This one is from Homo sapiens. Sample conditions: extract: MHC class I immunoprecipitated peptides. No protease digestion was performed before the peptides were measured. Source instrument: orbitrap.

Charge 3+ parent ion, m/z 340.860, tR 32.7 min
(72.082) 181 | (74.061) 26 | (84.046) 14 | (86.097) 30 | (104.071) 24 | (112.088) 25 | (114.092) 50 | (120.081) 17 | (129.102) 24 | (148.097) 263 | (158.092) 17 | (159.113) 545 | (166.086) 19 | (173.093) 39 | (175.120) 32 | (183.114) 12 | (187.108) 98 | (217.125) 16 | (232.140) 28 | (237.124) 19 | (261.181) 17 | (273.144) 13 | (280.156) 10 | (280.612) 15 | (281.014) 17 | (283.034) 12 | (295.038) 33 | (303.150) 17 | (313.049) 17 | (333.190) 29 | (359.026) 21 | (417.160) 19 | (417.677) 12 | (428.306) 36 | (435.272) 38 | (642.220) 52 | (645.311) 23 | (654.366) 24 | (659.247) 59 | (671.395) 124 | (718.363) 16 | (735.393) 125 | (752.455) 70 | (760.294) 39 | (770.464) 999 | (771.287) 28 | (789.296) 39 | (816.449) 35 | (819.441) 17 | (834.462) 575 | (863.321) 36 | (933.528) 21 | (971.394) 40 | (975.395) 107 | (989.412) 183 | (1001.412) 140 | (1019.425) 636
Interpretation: SVVSRIM(ox)GR
Chance of being right: 95%
PTMs: oxidation on M7 | Calculated mass: 1019.5546 Da | Intensity explained: 55% | Cleavages seen: 5 of 8 | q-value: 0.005 | Taxon: Homo sapiens | Observed mass: 1019.558 Da | Order taken from the database: S4-M7
Peak labels:
  175.120 y(1) +R
  232.140 y(2) +G
  735.393 y(6)
  834.462 y(7) +V
  933.528 y(8) +V
  187.108 b(2) +SV
  158.092 y(1)-NH3
  671.395 y(6)-CH4SO
  718.363 y(6)-NH3
  770.464 y(7)-CH4SO
  816.449 y(7)-H2O
  159.113 a(2)
  72.082 imm V
  86.097 imm L/I
  112.088 imm R-NH3